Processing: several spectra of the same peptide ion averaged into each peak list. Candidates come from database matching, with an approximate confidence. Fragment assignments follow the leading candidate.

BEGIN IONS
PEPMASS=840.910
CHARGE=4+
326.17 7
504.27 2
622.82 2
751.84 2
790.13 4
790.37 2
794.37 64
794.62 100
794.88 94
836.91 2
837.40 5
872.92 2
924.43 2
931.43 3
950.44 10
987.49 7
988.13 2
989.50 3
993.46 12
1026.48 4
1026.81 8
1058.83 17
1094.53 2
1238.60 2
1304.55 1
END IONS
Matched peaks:
504.27 y(4)
987.49 y(9)
622.82 y(11)²⁺ +EK
836.91 y(15)²⁺
1238.60 y(23)²⁺
931.43 y(27)³⁺
950.44 y(28)³⁺ +G
993.46 y(29)³⁺ +E
1026.48 y(30)³⁺ +V
1058.83 y(31)³⁺ +P
794.37 y(31)⁴⁺
794.62 y(31)⁴⁺ 13C
794.88 y(31)⁴⁺ 13C2
837.40 y(15)²⁺ 13C
1026.81 y(30)³⁺ 13C
First choice: SVPVEGGSTASTTEADKAPTTEEKPSEAVVEEK
Assignment confidence: probable
PTMs: none; Elemental formula: C140H230N36O59; Intensity explained: 93%; Backbone bonds with an ion: 10 of 32; Order not fixed by the main ion series: S1-V2, G7-A10, S11-A18, P19-E22, E23-K24, P25-V29, V30-K33

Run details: The sample analysed here came from Zea mays. MS/MS fragmentation: CID.